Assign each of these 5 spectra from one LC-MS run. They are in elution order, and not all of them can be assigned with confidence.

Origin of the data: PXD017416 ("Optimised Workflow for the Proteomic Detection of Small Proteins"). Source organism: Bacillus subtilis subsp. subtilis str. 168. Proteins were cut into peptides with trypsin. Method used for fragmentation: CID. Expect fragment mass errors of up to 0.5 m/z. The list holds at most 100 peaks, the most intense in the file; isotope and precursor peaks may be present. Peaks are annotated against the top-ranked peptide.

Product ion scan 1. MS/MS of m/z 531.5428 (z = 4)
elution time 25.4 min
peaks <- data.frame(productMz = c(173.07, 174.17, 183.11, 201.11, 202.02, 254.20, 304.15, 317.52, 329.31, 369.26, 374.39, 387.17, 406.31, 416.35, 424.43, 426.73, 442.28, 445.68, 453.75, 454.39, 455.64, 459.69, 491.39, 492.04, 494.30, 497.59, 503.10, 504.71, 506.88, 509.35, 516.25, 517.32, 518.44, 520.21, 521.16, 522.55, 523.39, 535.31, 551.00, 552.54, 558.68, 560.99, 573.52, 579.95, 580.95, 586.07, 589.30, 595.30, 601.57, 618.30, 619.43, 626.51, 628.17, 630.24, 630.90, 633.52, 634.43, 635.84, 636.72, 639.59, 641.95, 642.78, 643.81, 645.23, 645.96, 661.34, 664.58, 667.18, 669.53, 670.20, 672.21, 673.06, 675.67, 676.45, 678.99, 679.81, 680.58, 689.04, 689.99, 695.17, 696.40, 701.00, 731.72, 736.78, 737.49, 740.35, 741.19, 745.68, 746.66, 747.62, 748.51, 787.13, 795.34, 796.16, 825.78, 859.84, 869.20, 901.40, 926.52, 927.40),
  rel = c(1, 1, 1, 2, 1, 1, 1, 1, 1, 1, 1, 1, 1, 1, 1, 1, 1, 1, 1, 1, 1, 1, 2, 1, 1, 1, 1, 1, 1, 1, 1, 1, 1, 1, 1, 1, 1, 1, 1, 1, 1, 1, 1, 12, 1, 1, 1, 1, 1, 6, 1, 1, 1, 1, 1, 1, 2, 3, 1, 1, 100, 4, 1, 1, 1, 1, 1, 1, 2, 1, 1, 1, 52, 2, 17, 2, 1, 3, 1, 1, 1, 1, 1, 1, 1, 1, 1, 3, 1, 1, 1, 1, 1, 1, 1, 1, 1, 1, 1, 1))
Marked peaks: y18+++ (618.30) | y19+++ (641.95) | y20+++ (675.67) | b2 (201.11) | b14++ (689.04) | b15++ (745.68) | y20-H2O+++ (669.53) | b12-H2O++ or y17+++ (579.95)
ID: VTADSGIHARPATVLVQ[Deamidated]TASK (tentative); alternatively VTADSGIHARPATVLVQTASK isolated at M+1 (doubtful); alternatively VTADSGIHAR[Deamidated]PATVLVQTASK (doubtful)
Precursor neutral mass: 2122.142 Da

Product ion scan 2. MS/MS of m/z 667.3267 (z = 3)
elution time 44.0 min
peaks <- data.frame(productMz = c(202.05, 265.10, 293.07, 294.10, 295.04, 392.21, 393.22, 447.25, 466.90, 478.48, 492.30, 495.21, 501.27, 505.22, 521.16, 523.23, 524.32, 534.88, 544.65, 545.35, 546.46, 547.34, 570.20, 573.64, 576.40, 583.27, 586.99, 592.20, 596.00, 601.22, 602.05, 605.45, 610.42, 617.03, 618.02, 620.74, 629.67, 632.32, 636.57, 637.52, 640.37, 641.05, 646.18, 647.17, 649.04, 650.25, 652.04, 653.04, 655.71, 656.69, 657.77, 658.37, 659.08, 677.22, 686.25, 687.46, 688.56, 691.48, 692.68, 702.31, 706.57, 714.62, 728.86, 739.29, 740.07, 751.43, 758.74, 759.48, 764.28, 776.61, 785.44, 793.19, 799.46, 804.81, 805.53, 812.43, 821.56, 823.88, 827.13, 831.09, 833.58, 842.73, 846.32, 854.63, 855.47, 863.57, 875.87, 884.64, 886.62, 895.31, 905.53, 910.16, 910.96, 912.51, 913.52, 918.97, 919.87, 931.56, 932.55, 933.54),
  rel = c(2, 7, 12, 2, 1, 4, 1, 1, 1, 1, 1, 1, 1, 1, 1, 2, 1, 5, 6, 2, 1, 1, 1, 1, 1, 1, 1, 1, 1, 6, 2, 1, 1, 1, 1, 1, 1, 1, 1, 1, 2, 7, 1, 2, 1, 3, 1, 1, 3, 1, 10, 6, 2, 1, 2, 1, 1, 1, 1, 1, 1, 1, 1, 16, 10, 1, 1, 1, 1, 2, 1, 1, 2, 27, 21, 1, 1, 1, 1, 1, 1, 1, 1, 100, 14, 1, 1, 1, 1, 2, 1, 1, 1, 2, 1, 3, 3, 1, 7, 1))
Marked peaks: y8 (932.55) | y9++ (544.65) | y10++ (601.22) | y11++ (657.77) | y12++ (739.29) | y13++ (804.81) | y14++ (854.63) | b2 (293.07) | b3 (392.21) | b4 (523.23) | b6 (799.46) | b8++ (534.88) | b10++ (641.05) | a2 (265.10) | b3 isotope (393.22) | b4 isotope (524.32) | y8 isotope (933.54)
ID: YEVMYIIRPN[Deamidated]IDEESK (fairly confident)
Matched intensity: 60%
Bonds covered: 8 of 15
Protein: Small ribosomal subunit protein bS6 (rpsF, P21468)
Residues: 4-19
Protein's organism: Bacillus subtilis
Precursor neutral mass: 1998.958 Da

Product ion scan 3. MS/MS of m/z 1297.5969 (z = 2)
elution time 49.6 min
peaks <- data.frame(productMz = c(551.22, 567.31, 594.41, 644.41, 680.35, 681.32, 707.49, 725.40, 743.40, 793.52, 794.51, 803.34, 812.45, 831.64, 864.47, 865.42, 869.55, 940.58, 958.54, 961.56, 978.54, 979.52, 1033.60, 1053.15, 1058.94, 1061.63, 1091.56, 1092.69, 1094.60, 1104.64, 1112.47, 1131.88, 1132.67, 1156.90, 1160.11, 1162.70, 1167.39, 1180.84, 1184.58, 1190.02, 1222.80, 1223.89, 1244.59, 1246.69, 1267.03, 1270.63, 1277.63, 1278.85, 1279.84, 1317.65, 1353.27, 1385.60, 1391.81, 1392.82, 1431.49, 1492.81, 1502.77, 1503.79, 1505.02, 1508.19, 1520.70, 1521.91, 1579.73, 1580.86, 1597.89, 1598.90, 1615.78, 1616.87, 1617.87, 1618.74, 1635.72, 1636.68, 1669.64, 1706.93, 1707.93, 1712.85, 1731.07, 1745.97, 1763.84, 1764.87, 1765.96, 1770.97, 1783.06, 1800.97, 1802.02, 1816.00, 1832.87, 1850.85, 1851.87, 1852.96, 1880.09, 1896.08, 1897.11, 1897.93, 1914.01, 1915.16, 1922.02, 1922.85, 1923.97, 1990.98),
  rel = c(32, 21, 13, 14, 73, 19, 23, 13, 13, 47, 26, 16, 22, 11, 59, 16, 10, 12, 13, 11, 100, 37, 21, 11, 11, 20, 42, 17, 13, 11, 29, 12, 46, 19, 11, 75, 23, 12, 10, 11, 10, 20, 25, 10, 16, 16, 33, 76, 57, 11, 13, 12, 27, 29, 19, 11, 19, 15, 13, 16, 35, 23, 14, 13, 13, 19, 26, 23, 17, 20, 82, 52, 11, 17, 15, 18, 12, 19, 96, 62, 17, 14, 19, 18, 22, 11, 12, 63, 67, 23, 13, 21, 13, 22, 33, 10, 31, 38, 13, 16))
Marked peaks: y5 (681.32) | y11 (1278.85) | y12 (1392.82) | y16 (1764.87) | y17 (1851.87) | b8 (743.40) | b11 (958.54) | b16 (1502.77) | b17 (1615.78) | b19 (1800.97) | b20 (1914.01) | y8-H2O (961.56) | y14-H2O (1618.74) | b6-H2O (567.31) | b8-H2O (725.40) | b9-H2O (812.45) | b10-H2O (869.55) | b11-H2O (940.58) | b13-H2O (1184.58) | b17-H2O (1597.89) | b17-NH3 (1598.90) | b18-NH3 (1712.85) | b20-H2O (1896.08) | a7 (644.41) | y11 isotope (1279.84) | b17 isotope (1616.87) | y16 isotope (1765.96) | b19 isotope (1802.02) | y17 isotope (1852.96) | b20-H2O isotope (1897.11) | b20 isotope (1915.16)
ID: GAEITISASGADENDALNALEET[Formyl]M[Oxidation]K (fairly confident)
Matched intensity: 30%
Bonds covered: 9 of 24
Protein: Phosphocarrier protein HPr (ptsH, P08877)
Residues: 58-82
Protein's organism: Bacillus subtilis
Precursor neutral mass: 2593.179 Da

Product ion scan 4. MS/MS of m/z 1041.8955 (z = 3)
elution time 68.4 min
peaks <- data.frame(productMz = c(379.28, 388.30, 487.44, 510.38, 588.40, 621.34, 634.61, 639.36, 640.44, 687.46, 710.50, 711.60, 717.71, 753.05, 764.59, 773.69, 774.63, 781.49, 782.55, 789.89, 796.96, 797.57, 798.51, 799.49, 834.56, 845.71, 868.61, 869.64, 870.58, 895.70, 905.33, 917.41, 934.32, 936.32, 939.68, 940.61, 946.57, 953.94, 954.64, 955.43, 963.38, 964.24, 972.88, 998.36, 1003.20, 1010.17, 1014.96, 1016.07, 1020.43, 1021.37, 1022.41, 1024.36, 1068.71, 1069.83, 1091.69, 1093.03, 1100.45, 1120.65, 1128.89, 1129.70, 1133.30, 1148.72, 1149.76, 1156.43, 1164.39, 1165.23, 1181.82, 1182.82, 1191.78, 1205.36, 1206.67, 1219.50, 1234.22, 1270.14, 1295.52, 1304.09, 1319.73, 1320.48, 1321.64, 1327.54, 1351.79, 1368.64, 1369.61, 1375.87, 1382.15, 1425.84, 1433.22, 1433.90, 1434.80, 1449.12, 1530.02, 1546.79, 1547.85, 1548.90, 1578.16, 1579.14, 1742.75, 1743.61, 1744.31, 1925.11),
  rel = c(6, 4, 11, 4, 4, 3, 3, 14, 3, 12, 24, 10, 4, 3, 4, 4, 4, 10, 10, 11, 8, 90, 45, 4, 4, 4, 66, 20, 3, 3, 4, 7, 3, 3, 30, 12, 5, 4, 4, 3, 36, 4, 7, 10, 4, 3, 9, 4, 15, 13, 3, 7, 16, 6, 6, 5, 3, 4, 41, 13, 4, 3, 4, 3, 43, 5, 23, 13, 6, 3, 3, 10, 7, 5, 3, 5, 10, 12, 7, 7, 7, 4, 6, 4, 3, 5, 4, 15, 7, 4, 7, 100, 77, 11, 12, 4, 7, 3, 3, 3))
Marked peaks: y3 (388.30) | y4 (487.44) | y7 (797.57) | y8 (868.61) | y9 (939.68) | y10 (1068.71) | y11 (1181.82) | y15 (1578.16) | y15++ (789.89) | y23++ (1219.50) | y27++ (1449.12) | b5 (588.40) | b6 (687.46) | b7 (834.56) | b10 (1148.72) | b13 (1433.90) | b14 (1546.79) | b21++ (1128.89) | b22++ (1164.39) | b18-H2O (1925.11) | b18-H2O++ (963.38) | y7 isotope (798.51) | y8 isotope (869.64) | y9 isotope (940.61) | y10 isotope (1069.83) | y11 isotope (1182.82) | b13 isotope (1434.80) | b14 isotope (1547.85) | y15 isotope (1579.14)
ID: [Carbamidomethyl]-IGMTQVFAENGDLIPVTVIEAAPNVVLQK (leaning); alternatively IGM[Carbamidomethyl]TQVFAENGDLIPVTVIEAAPNVVLQK (doubtful)
Localization is not certain.
Precursor neutral mass: 3122.665 Da

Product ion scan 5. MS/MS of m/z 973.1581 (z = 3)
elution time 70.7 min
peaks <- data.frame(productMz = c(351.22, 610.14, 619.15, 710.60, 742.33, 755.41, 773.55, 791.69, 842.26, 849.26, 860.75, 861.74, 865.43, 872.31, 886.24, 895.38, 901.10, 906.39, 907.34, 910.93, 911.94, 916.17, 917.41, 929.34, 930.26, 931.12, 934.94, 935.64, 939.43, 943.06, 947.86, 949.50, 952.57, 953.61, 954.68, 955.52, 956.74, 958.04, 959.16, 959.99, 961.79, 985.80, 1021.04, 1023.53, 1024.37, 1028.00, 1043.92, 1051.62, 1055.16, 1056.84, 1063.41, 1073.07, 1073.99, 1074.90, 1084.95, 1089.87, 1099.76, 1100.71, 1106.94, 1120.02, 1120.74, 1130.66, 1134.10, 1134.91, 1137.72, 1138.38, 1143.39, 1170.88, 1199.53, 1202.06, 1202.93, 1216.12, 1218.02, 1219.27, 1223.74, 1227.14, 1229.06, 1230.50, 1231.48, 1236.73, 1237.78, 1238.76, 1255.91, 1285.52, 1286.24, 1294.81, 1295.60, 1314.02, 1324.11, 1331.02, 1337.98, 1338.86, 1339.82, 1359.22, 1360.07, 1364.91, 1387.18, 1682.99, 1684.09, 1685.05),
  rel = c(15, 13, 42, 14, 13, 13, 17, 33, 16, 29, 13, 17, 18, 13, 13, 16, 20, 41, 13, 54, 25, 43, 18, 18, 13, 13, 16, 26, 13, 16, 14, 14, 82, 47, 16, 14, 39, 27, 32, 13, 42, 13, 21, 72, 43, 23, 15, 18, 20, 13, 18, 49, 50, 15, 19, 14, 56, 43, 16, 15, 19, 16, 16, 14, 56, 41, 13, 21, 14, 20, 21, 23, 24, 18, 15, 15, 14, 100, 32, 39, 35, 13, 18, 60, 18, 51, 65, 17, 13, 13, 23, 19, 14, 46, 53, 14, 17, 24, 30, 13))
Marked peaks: y9 (956.74) | y16 (1682.99) | y16++ (842.26) | y17++ (906.39) | y19++ (1023.53) | y20++ (1073.07) | y21++ (1137.72) | y22++ (1202.06) | y24++ (1294.81) | y25++ (1359.22) | b8 (872.31) | b7-H2O (755.41) | b19-H2O++ (1021.04) | b21-H2O++ (1120.74) | b23++ or y23++ (1230.50) | y16 isotope (1684.09)
ID: SLEEGQEVSFEIVEGN[Deamidated]RGPQASN[Deamidated]VVKL (doubtful); alternatively SLEEGQEVSFEIVEGNRGPQ[Deamidated]ASN[Deamidated]VVKL (doubtful); alternatively SLEEGQEVSFEIVEGN[Deamidated]RGPQ[Deamidated]ASNVVKL (doubtful)
Localization is not certain.
Precursor neutral mass: 2916.452 Da